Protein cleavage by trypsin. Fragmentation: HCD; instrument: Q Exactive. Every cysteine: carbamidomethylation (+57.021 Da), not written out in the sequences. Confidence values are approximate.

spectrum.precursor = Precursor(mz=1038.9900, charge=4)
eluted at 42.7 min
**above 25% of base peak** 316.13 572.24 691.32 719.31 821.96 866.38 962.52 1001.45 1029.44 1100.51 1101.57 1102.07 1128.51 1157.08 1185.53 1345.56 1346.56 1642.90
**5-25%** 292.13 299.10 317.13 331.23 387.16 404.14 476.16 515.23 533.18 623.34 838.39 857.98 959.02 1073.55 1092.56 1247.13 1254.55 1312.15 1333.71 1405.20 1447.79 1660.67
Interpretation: RDDANFFYVGCWEYQGNDTTAPVLNKEPLEYEAIK
How sure: very likely, 90%
Calculated monoisotopic mass: 4151.9211 Da; Mass error: +2.4 ppm; Matched intensity: 90%; Cleavages seen: 15 of 34; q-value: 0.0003; Neutral mass: 4151.931 Da
Peaks accounted for: internal YQ 292.13 | internal WE 316.13 | internal VGC 317.13 | y3+ 331.23 | b3+ 387.16 | internal GCW 404.14 | internal CWE 476.16 | b8++ 515.23 | internal GCWE 533.18 | b5+ 572.24 | y5+ 623.34 | a6+ 691.32 | b6+ 719.31 | y14++ 821.96 | a7+ 838.39 | b7+ 866.38 | y8+ 962.52 | a8+ 1001.45 | b8+ 1029.44 | y9-H2O+ 1073.55 | y20-H2O++ 1092.56 | a9+ 1100.51 | y20++ 1101.57 | y20++ isotope 1102.07 | b9+ 1128.51 | y21-NH3++ 1157.08 | b10+ 1185.53 | y22++ 1247.13 | y11+ 1333.71 | b11+ 1345.56 | b11+ isotope 1346.56 | y14+ 1642.90 | b13+ 1660.67